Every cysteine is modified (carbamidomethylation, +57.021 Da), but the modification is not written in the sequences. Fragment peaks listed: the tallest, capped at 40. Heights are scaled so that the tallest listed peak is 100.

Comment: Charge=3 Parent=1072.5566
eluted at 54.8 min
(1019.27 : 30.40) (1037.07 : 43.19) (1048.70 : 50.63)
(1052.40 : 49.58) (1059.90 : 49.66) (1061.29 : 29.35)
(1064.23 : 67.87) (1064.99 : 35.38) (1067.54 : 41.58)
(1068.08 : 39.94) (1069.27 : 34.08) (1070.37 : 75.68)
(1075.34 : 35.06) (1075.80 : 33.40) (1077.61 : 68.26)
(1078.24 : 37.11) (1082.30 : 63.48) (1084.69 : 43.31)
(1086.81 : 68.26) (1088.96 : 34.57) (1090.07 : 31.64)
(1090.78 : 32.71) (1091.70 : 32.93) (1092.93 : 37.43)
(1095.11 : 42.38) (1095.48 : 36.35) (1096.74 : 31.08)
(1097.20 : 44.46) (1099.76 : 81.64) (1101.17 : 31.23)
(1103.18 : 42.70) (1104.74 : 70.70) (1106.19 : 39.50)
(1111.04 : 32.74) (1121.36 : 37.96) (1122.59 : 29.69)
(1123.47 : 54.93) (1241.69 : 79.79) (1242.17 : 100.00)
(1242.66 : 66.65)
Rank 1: SSVVFTLPTGFGGNNENISLLEHVTGLEVGK (prob. 0.60)
Neutral mass: 3214.648 Da
Matched peaks: 1241.69: y24^2

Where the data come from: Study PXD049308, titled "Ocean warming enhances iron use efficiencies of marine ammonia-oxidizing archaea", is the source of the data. The analysed material came from Nitrosopumilus maritimus SCM1. The study asks how growth temperature and iron availability interact to shape iron requirements and iron use efficiency in the marine ammonia-oxidizing archaeon Nitrosopumilus maritimus SCM1. Cultures were grown at 23, 27 and 32 °C under low-iron (250 nM) and high-iron (1.25 µM) conditions, and whole-cell proteomes were compared. Sample conditions: strain: SCM1; material: whole cells; medium: trace metal clean medium with 1 mM ammonia. The peptides result from digestion with trypsin. Which instrument? Orbitrap Fusion. Low-resolution MS/MS; allow 0.5 m/z on fragment masses.